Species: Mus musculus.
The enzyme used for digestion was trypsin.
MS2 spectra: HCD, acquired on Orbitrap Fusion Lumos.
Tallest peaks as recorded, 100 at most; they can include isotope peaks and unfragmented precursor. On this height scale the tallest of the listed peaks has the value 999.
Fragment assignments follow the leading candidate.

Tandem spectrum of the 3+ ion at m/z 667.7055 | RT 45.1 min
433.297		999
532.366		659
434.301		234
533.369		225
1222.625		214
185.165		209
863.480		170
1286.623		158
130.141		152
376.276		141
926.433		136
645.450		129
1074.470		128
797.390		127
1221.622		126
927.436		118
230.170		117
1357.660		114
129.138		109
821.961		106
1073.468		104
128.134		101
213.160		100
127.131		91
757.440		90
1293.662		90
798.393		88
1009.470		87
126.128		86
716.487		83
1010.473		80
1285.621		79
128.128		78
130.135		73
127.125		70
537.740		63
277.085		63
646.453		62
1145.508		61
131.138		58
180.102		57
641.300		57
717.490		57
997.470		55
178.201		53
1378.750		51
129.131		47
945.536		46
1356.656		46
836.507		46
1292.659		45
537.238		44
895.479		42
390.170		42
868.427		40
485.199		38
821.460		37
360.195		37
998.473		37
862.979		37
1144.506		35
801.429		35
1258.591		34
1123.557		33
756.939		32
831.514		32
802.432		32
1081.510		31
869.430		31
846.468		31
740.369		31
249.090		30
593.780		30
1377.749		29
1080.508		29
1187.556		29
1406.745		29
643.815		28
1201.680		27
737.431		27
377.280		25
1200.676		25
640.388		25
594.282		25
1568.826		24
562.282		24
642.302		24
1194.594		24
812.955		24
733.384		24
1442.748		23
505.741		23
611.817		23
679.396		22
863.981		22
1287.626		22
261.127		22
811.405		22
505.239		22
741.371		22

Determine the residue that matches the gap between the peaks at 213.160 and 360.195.
For a gap of 147.035, the match is methionine (M) with oxidation, with residue mass 147.035.

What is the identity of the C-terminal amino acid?
Lysine, written K.

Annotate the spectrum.
tag reporter 126.128
tag reporter 127.125
tag reporter 127.131
tag reporter 128.128
tag reporter 128.134
tag reporter 129.131
tag reporter 129.138
tag reporter 130.135
tag reporter 130.141
tag reporter 131.138
a2 185.165
b2 213.160
whole tag 230.170
internal M[Oxidation]E-CO 249.090
internal LM[Oxidation] 261.127
internal M[Oxidation]E 277.085
b3 360.195
y1 376.276
y1+i 377.280
internal LM[Oxidation]E 390.170
y2 433.297
y2+i 434.301
internal PSNAD 485.199
y3 532.366
y3+i 533.369
y4 645.450
y4+i 646.453
y5 716.487
y5+i 717.490
b7-CH4SO 737.431
y13^2 756.939
b7 801.429
b7+i 802.432
y14-NH3^2 812.955
y14^2 821.460
y6 831.514
y10 1200.676
y10+i 1201.680
b12-CH4SO 1221.622
b12 1285.621
b13-CH4SO 1292.659
b13 1356.656

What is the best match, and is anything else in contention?
VLM[Oxidation]EGVRPSNADALVGK[TMT6plex]
Conf.: 0.99

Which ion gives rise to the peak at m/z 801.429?
The identity of the m/z 801.429 peak is b7: the first 7 residues (VLMEGVR), charge 1+.